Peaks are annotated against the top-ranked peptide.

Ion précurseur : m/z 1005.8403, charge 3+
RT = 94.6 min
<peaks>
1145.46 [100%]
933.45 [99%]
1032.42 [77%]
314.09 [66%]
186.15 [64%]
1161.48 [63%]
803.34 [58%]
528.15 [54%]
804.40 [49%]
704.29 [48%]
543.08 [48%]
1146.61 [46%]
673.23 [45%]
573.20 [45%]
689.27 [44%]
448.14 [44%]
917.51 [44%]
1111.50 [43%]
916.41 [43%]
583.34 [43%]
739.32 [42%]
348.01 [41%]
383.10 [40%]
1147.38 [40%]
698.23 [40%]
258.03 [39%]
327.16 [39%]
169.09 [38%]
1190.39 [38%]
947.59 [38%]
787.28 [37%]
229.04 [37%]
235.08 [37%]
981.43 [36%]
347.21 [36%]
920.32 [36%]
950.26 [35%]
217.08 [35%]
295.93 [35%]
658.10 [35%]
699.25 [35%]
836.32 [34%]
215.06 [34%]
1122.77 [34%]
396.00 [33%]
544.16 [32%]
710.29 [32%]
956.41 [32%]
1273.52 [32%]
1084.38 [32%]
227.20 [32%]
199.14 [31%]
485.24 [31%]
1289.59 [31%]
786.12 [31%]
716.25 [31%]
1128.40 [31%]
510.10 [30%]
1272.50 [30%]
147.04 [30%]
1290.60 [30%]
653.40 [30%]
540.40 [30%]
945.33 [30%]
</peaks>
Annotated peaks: 147.04 y1 +K | 347.21 y3 +AE | 448.14 y4 +T | 689.27 y6 +QL | 933.45 y8 +ED | 1032.42 y9 +V | 1161.48 y10 +E | 1289.59 y11 +Q | 945.33 y17²⁺ | 704.29 b7 | 803.34 b8 +V | 916.41 b9 +L | 573.20 b6-H2O | 1290.60 y11 13C
Call: GGELSM[+15.9949]LVLLPSEVDGLQEVEDQLTAEK 90%
Elemental formula: C129H215N31O49S
Theoretical neutral mass: 3014.5006 Da
Mass error: -0.5 ppm
Share of listed intensity explained: 26%
Cleavages seen: 12 of 27
Order taken from the database: G1-L7, L10-P11, S12-L17, E21-D22, Q23-L24, A26-E27

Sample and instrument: Proteins were subjected to digestion with trypsin. Fragmented by HCD. Fragment masses are of low resolution, good to about 0.5 m/z.